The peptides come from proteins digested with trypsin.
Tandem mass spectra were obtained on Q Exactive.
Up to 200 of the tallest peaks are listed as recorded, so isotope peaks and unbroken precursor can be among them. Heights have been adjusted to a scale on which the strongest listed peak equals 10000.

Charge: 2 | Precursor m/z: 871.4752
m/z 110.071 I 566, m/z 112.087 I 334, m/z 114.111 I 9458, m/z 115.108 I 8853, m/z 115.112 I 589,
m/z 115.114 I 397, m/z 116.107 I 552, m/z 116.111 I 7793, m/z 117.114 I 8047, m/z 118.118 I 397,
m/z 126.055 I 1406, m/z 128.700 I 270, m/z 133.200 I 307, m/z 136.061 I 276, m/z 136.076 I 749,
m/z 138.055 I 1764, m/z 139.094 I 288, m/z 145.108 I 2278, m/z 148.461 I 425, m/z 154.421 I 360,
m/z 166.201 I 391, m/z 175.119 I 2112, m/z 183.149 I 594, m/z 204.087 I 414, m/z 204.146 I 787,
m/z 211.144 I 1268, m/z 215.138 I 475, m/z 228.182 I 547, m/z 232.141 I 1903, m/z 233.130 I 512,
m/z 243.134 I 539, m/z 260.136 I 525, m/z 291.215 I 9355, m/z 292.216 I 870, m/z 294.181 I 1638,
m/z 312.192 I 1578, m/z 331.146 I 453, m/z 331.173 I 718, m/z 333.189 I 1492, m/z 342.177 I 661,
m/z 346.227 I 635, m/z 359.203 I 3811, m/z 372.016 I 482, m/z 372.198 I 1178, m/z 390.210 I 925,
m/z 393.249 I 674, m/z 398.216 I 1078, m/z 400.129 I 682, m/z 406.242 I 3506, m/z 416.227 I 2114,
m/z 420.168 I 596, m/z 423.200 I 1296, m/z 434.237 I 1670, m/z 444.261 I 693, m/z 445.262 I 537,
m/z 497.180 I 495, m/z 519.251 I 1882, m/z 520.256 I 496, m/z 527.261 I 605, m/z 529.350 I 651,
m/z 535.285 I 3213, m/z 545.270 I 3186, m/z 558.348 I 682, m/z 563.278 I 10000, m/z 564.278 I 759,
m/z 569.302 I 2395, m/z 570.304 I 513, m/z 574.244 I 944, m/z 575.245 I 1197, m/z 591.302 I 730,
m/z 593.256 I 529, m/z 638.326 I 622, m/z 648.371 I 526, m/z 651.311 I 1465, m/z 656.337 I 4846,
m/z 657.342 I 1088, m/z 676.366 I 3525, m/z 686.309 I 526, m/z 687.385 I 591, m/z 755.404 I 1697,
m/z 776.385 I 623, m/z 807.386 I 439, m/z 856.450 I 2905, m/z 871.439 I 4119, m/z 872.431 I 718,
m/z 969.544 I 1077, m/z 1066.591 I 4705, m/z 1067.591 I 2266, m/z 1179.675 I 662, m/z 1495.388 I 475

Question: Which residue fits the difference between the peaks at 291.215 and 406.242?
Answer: The spacing comes out at 115.027. That corresponds to aspartate (D), residue mass 115.027.

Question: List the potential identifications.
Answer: (itraq4)-STTELPLTVSYDK(itraq4), probability 99%

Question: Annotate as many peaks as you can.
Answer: 291.215 -> y1, 406.242 -> y2, 569.302 -> y3, 656.337 -> y4, 755.404 -> y5, 856.450 -> y6, 969.544 -> y7, 1066.591 -> y8, 1179.675 -> y9, 232.141 -> b1, 333.189 -> b2, 434.237 -> b3, 563.278 -> b4, 676.366 -> b5, 638.326 -> y4-18, 416.227 -> b3-18, 545.270 -> b4-18, 204.146 -> a1, 535.285 -> a4, 648.371 -> a5, 183.149 -> internal-LP-28, 211.144 -> internal-LP, 215.138 -> internal-LT, 243.134 -> internal-EL, 294.181 -> internal-PLT-18, 312.192 -> internal-PLT, 136.076 -> immonium Y, 145.108 -> whole tag, 114.111 -> tag reporter, 115.108 -> tag reporter, 115.112 -> tag reporter, 115.114 -> tag reporter, 116.107 -> tag reporter, 116.111 -> tag reporter, 117.114 -> tag reporter, 118.118 -> tag reporter isotope, 292.216 -> y1 isotope, 564.278 -> b4 isotope, 570.304 -> y3 isotope, 657.342 -> y4 isotope, 1067.591 -> y8 isotope

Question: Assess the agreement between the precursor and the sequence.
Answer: The computed m/z is 871.4767; the error is therefore -1.8 ppm.

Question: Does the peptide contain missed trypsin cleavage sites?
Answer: No, none.